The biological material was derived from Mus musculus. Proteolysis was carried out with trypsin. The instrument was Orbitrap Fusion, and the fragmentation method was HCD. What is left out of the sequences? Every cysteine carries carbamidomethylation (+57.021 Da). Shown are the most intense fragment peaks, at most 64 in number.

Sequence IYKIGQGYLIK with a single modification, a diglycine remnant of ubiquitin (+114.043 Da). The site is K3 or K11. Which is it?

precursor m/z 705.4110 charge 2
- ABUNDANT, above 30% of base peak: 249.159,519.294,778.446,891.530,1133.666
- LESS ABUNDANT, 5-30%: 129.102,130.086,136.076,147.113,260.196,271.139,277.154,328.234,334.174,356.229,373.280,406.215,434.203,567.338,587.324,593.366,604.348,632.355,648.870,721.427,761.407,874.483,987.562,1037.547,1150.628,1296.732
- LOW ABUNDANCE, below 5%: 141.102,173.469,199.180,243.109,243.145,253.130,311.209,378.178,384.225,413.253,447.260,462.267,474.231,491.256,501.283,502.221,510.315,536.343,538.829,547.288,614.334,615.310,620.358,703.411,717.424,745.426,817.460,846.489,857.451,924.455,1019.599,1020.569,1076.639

K3 is the modified position, so the peptide reads IYK[+114.0429]IGQGYLIK. Putting the modification on K3 matches b3 at 519.294, y7 at 778.446 and y8 at 891.530; putting it on K11 does not.

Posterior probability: 0.99
Annotation:
y1 147.113
y2 260.196
y3 373.280
y4 536.343
y5 593.366
y6 721.427
y7 778.446
y8 891.530
y9 1133.666
y9++ 567.338
y10 1296.732
y10++ 648.870
b2 277.154
b3 519.294
b6 817.460
b7 874.483
b8 1037.547
b9 1150.628
b10++ 632.355
y1-H2O 129.102
y1-NH3 130.086
y7-NH3 761.407
b3-H2O 501.283
b7-NH3 857.451
a2 249.159
a7 846.489
GQG internal 243.109
K[+114.0429]I-CO internal 328.234
GYL internal 334.174
K[+114.0429]I internal 356.229
K[+114.0429]IG internal 413.253
GYLI internal 447.260
immonium Y 136.076